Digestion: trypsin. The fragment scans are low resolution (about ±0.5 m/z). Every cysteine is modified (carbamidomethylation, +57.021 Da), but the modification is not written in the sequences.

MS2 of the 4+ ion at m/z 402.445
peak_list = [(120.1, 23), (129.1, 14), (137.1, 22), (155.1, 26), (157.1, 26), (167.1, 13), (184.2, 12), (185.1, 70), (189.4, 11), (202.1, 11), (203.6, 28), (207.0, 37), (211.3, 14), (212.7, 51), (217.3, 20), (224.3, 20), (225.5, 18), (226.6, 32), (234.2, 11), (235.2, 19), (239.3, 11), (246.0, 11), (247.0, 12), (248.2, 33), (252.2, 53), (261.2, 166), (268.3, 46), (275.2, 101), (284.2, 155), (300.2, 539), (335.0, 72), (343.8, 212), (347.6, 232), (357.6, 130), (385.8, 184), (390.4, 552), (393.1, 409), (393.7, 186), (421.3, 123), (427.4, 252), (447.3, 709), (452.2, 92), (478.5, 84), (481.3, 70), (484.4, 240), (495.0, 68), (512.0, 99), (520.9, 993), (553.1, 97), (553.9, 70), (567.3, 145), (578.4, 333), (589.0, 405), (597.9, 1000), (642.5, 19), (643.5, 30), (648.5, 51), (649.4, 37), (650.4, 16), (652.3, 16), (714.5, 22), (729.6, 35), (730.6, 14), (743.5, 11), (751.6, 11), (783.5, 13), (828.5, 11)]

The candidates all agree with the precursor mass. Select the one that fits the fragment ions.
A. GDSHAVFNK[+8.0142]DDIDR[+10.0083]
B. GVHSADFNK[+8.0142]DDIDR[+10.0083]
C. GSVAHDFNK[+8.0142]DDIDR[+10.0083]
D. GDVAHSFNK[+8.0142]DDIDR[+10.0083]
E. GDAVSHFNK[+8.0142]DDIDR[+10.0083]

Option: B; peptide: GVHSADFNK[+8.0142]DDIDR[+10.0083]. Totals of matched b and y ions: 16 for A, 20 for B, 18 for C, 15 for D and 17 for E.

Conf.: very strong
Fragment assignments:
120.1	imm. F
157.1	b2
185.1	y1
284.2	b6^2+
300.2	y2
347.6	y8^3+
357.6	b7^2+
390.4	y6^2+
447.3	y7^2+
452.2	b5
484.4	y12^3+
520.9	y8^2+
567.3	b6
578.4	y9^2+
589.0	b11-18^2+
597.9	b11^2+
643.5	y5
648.5	y11-18^2+
714.5	b7